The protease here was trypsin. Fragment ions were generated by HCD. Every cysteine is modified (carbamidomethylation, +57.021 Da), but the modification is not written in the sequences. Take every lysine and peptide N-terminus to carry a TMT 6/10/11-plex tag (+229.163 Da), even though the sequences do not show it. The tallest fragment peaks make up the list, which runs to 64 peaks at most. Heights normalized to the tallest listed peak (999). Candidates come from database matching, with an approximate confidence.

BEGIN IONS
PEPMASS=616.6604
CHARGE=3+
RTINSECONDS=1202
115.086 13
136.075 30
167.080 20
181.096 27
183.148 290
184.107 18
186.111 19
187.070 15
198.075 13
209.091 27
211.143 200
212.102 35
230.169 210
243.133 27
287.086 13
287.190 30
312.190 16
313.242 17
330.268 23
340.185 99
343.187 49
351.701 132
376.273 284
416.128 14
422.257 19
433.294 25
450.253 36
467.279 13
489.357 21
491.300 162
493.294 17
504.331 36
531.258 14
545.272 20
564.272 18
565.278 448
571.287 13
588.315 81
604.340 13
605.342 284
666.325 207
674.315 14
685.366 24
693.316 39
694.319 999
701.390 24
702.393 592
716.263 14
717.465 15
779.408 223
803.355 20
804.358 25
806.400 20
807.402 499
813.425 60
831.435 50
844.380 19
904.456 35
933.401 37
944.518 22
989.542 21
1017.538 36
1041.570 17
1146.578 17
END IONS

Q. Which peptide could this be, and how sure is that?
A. GYDEIPLEPNDK [0.99]

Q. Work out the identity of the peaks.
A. 136.075 = immonium Y, 183.148 = internal IP-CO, 184.107 = internal PN-CO, 211.143 = internal IP, 212.102 = internal PN, 230.169 = tag ion, 243.133 = internal EI, 287.190 = b1+, 340.185 = internal EIP, 343.187 = y4-NH3++, 351.701 = y4++, 376.273 = y1+, 422.257 = a2+, 450.253 = b2+, 491.300 = y2+, 565.278 = b3+, 588.315 = y3-NH3+, 605.342 = y3+, 666.325 = a4+, 685.366 = y4-NH3+, 694.319 = b4+, 702.393 = y4+, 779.408 = a5+, 807.402 = b5+, 813.425 = y5-H2O+, 831.435 = y5+, 904.456 = b6+, 944.518 = y6+, 989.542 = a7+, 1017.538 = b7+, 1041.570 = y7+, 1146.578 = b8+

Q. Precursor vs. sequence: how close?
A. Calculated m/z 616.6646 implies an error of -6.7 ppm.

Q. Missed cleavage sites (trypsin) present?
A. Zero.